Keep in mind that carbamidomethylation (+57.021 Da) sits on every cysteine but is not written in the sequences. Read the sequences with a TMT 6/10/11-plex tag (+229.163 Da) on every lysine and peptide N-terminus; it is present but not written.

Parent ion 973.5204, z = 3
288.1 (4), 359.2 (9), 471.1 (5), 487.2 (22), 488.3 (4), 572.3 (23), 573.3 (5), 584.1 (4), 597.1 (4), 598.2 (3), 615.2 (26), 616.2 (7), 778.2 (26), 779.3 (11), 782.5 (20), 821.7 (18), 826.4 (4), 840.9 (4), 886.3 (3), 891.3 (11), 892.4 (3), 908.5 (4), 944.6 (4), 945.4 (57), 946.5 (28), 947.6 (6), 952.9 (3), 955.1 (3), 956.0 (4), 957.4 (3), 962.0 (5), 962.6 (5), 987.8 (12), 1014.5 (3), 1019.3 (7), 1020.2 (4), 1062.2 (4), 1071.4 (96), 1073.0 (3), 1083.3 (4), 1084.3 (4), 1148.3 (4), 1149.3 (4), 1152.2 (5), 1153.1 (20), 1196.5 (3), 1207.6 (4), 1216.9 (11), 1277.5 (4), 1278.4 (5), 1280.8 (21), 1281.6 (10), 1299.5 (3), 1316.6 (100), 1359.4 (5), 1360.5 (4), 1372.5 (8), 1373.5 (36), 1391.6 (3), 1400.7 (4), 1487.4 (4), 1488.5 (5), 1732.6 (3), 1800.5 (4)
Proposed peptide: QLTPLYPQETQLEEQLYQQALR 0.99
Molecular formula: C128[13C]4H209N32[15N]O41 | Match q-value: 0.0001
What each peak is: 1316.6: b20^2+, 1071.4: b16^2+, 945.4: b6, 1373.5: y11-NH3, 946.5: b6 M+1, 615.2: y5, 778.2: y6, 572.3: b3, 487.2: y4, 1280.8: b19^2+ or y21^2+, 782.5: b5, 821.7: b12^2+, 987.8: y16^2+, 1216.9: b18^2+, 779.3: y6 M+1, 891.3: y7, 359.2: y3, 616.2: y5 M+1, 1019.3: y8, 471.1: b2, 573.3: b3 M+1, 1277.5: y10, 1020.2: y8 M+1, 488.3: y4 M+1, 1400.7: b10, 1148.3: y9, 597.1: y5-H2O, 1207.6: b18-H2O^2+, 288.1: y2, 1299.5: b9, 892.4: y7 M+1

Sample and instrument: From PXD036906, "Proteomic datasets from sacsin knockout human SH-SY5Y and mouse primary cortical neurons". Sample organism: Mus musculus. Proteins were cut into peptides with trypsin. How were the ions fragmented? By CID. Low-resolution MS/MS; allow 0.5 m/z on fragment masses.